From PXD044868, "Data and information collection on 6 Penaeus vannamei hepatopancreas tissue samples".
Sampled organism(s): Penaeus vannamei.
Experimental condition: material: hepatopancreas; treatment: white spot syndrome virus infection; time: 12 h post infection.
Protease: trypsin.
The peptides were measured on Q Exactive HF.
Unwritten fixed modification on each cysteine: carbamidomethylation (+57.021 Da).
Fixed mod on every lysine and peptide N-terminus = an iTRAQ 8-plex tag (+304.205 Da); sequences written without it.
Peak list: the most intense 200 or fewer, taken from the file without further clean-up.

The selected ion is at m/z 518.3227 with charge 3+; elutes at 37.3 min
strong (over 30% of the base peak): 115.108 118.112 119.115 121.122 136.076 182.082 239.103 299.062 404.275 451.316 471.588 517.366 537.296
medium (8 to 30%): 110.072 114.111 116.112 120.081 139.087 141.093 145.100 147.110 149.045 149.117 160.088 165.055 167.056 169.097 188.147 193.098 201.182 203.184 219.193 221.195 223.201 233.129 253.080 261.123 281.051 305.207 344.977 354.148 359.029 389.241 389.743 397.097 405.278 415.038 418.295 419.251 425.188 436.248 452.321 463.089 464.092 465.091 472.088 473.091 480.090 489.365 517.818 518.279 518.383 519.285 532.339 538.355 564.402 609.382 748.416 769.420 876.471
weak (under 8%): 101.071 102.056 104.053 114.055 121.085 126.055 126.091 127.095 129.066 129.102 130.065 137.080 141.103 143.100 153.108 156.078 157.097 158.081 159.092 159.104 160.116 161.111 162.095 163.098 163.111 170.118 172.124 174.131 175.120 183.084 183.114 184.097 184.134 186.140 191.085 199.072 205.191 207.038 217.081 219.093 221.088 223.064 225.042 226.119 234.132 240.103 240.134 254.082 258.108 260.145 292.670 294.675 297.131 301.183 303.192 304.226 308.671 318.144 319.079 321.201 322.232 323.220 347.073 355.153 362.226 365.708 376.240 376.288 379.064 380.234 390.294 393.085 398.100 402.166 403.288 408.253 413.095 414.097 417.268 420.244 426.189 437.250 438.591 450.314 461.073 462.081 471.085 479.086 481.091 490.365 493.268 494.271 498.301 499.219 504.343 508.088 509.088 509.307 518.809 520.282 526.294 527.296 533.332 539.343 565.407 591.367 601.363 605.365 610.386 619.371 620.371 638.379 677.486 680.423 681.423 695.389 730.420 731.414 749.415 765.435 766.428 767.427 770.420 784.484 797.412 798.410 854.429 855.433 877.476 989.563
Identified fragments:
- 451.316: y1
- 564.402: y2
- 677.486: y3
- 419.251: b1
- 532.339: b2
- 619.371: b3
- 748.416: b4
- 876.471: b5
- 989.563: b6
- 601.363: b3-H2O
- 504.343: a2
- 101.071: imm Q
- 102.056: imm E
- 114.111: reporter ion
- 115.108: reporter ion
- 116.112: reporter ion
- 118.112: reporter ion
- 119.115: reporter ion
- 121.122: reporter ion
- 452.321: y1 M+1
- 565.407: y2 M+1
- 620.371: b3 M+1
- 749.415: b4 M+1
- 877.476: b5 M+1
Interpretation: NLSEQLLK
Est. probability: 0.90
Modifications: only the fixed ones
Formula: C55[13C]14H121N17[15N]2O20
Calculated mass: 1551.9446 Da
Error: +1.1 ppm
Matched intensity: 20%
Bond coverage: 7 of 7